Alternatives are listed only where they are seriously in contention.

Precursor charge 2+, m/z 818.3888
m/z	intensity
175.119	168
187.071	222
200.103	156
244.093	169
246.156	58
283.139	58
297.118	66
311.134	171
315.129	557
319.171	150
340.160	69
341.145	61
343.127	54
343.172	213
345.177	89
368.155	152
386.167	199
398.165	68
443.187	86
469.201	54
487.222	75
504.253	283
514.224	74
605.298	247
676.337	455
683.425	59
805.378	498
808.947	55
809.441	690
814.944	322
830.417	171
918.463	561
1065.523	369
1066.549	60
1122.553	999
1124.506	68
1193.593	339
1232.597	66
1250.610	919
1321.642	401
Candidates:
1. ADQAGAGFLEATGQSGR (prob. 99%)
Calculated mass: 1634.7649 Da | Mass error: -1.1 ppm | Share of listed intensity explained: 76% | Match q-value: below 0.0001 | From protein: Zinc metalloprotease (CCNA_01955, A0A0H3C7U4) | Species: Caulobacter vibrioides | Residues the ladder does not order: A1-D2, G13-Q14, S15-G16
What each peak is: y11 at 1122.553 | y13 at 1250.610 | y9 at 918.463 | b3 at 315.129 | y8 at 805.378 | y7 at 676.337 | y14 at 1321.642 | y10 at 1065.523 | y12 at 1193.593 | y5 at 504.253 | y6 at 605.298 | b2 at 187.071 | b4 at 386.167 | internal-DQ at 244.093 | y1 at 175.119 | internal-QA at 200.103 | b4-H2O at 368.155 | y3 at 319.171 | b5 at 443.187 | y5-NH3 at 487.222 | b6 at 514.224 | y13-H2O at 1232.597 | b3-H2O at 297.118

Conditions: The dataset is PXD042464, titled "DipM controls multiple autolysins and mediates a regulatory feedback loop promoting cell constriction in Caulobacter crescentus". The sample was taken from Caulobacter vibrioides. Recorded for this sample: strain: NA1000 derivative; material: cells; extract: anti-FLAG co-immunoprecipitation after formaldehyde crosslinking. Proteins were digested with trypsin. Instrument: Q Exactive Plus, HCD.